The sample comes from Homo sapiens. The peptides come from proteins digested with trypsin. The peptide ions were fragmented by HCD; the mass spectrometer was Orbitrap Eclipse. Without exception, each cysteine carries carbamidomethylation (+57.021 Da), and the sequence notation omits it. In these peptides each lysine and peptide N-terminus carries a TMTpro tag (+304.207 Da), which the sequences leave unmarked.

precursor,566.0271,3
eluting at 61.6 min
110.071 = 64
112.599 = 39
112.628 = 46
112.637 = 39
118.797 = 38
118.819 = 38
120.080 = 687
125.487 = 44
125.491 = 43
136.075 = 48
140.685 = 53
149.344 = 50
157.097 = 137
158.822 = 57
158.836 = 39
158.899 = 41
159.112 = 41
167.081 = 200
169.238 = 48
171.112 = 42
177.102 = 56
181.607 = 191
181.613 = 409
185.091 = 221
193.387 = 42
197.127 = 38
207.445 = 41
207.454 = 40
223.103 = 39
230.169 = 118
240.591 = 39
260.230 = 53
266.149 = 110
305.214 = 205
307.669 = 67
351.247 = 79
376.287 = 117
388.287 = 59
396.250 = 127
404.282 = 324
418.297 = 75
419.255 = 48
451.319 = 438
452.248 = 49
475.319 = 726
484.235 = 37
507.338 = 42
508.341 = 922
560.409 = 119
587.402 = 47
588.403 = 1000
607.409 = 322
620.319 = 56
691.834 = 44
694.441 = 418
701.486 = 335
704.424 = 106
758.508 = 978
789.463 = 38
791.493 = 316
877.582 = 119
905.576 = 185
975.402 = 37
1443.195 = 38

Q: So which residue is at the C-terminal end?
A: Lysine [K].

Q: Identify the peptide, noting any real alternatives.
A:
1. VALIGFPSVGK, 99%

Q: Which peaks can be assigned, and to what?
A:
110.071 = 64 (none)
112.599 = 39 (none)
112.628 = 46 (none)
112.637 = 39 (none)
118.797 = 38 (none)
118.819 = 38 (none)
120.080 = 687 (imm. F)
125.487 = 44 (none)
125.491 = 43 (none)
136.075 = 48 (none)
140.685 = 53 (none)
149.344 = 50 (none)
157.097 = 137 (internal-VG)
158.822 = 57 (none)
158.836 = 39 (none)
158.899 = 41 (none)
159.112 = 41 (none)
167.081 = 200 (internal-PS-H2O)
169.238 = 48 (none)
171.112 = 42 (internal-IG)
177.102 = 56 (none)
181.607 = 191 (none)
181.613 = 409 (none)
185.091 = 221 (internal-PS)
193.387 = 42 (none)
197.127 = 38 (none)
207.445 = 41 (none)
207.454 = 40 (none)
223.103 = 39 (none)
230.169 = 118 (none)
240.591 = 39 (none)
260.230 = 53 (none)
266.149 = 110 (none)
305.214 = 205 (whole tag)
307.669 = 67 (none)
351.247 = 79 (none)
376.287 = 117 (a1)
388.287 = 59 (none)
396.250 = 127 (y5 2+)
404.282 = 324 (b1)
418.297 = 75 (none)
419.255 = 48 (none)
451.319 = 438 (y1)
452.248 = 49 (none)
475.319 = 726 (b2)
484.235 = 37 (none)
507.338 = 42 (none)
508.341 = 922 (y2)
560.409 = 119 (a3)
587.402 = 47 (none)
588.403 = 1000 (b3)
607.409 = 322 (y3)
620.319 = 56 (none)
691.834 = 44 (none)
694.441 = 418 (y4)
701.486 = 335 (b4)
704.424 = 106 (none)
758.508 = 978 (b5)
789.463 = 38 (none)
791.493 = 316 (y5)
877.582 = 119 (a6)
905.576 = 185 (b6)
975.402 = 37 (none)
1443.195 = 38 (none)

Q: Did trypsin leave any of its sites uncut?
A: No missed sites.

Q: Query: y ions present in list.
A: y1, y2, y3, y4 and y5.

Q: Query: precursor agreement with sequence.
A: Using the theoretical m/z of 566.0266, one obtains an error of +0.9 ppm.